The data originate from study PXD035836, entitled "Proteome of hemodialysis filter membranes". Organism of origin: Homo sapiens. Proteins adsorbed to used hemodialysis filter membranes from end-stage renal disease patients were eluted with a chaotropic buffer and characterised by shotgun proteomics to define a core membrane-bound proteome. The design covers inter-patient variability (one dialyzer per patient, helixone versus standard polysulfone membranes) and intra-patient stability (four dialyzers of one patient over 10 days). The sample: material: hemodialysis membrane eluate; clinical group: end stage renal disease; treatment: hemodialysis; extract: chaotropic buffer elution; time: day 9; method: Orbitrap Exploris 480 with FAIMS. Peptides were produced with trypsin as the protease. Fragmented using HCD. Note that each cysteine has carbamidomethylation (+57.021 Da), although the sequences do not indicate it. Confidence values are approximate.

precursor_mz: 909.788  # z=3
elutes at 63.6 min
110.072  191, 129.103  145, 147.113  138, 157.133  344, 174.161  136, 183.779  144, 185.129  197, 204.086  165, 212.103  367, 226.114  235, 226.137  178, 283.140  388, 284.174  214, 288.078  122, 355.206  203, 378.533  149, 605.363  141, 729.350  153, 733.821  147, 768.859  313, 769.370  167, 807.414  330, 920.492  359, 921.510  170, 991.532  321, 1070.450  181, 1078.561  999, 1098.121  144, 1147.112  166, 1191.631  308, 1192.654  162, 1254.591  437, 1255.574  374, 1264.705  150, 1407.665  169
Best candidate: ALTNAVAHVDDM[Oxidation]PNALSALSDLHAHK [0.80]; else ALTNAVAH[Oxidation]VDDMPNALSALSDLHAHK [0.05]; else other [0.15]
Observed mass: 2726.342 Da
Ion assignments (first sequence):
110.072  191 imm(H), 129.103  145 y1-H2O, 147.113  138 y1, 157.133  344 a2, 174.161  136 n/a, 183.779  144 n/a, 185.129  197 b2, 204.086  165 n/a, 212.103  367 internal PN, 226.114  235 n/a, 226.137  178 n/a, 283.140  388 internal PNA, 284.174  214 y2, 288.078  122 n/a, 355.206  203 y3, 378.533  149 n/a, 605.363  141 y5, 729.350  153 n/a, 733.821  147 n/a, 768.859  313 b15(2+), 769.370  167 n/a, 807.414  330 y7, 920.492  359 y8, 921.510  170 n/a, 991.532  321 y9, 1070.450  181 n/a, 1078.561  999 y10, 1098.121  144 n/a, 1147.112  166 n/a, 1191.631  308 y11, 1192.654  162 n/a, 1254.591  437 b12, 1255.574  374 n/a, 1264.705  150 n/a, 1407.665  169 n/a